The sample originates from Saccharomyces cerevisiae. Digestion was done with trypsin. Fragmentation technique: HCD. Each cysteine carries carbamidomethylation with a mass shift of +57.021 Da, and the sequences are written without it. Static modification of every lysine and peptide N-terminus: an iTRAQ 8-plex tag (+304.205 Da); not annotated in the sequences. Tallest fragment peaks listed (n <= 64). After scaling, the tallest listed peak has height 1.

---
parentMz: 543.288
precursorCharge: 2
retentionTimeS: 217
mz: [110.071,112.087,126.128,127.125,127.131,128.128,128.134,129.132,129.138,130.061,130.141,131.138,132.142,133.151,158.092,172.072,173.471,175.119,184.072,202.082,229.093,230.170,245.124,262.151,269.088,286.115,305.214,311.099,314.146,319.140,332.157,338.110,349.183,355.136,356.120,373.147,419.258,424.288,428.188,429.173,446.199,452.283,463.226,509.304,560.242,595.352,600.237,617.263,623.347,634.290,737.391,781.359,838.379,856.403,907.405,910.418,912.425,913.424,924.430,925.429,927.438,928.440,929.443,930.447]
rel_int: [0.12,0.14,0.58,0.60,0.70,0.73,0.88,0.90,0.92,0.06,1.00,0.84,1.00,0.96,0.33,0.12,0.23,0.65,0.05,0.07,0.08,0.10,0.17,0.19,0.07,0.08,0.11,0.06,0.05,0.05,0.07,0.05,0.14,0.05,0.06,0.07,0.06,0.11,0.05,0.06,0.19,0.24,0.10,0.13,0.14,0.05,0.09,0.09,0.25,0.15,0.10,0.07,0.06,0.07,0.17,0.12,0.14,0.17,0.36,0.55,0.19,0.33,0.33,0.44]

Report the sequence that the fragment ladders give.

Precursor (2+) at m/z 543.288: neutral mass 1084.561 Da.

Reading the y ions from the C-terminus, with water plus a proton (19.018) as the start:
y1 175.119: +156.101 = R
y2 262.151: +87.032 = S
y3 349.183: +87.032 = S
y4 463.226: +114.043 = N
y6 634.290: +171.064 = possibly G + N
Subtracting the last y ion from MH+: 451.28 = F with the terminal +304.21

Stepping through the b ions from the N-terminus, beginning from a proton (1.007):
b1 452.283: +451.276 = F with the terminal +304.21
b2 509.304: +57.021 = G
b3 623.347: +114.043 = N
b4 737.391: +114.044 = N
Step from the final b ion to the whole peptide (MH+ - H2O): 330.17 = residues not identified by this step

It matches FGNNSSR, which is 1084.557 Da by calculation.

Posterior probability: 99%
Explained peaks:
m/z 175.119: y1
m/z 262.151: y2
m/z 349.183: y3
m/z 463.226: y4
m/z 634.290: y6
m/z 452.283: b1
m/z 509.304: b2
m/z 623.347: b3
m/z 737.391: b4
m/z 158.092: y1-NH3
m/z 245.124: y2-NH3
m/z 332.157: y3-NH3
m/z 446.199: y4-NH3
m/z 560.242: y5-NH3
m/z 617.263: y6-NH3
m/z 424.288: a1
m/z 595.352: a3
m/z 112.087: immonium R-NH3
m/z 305.214: intact tag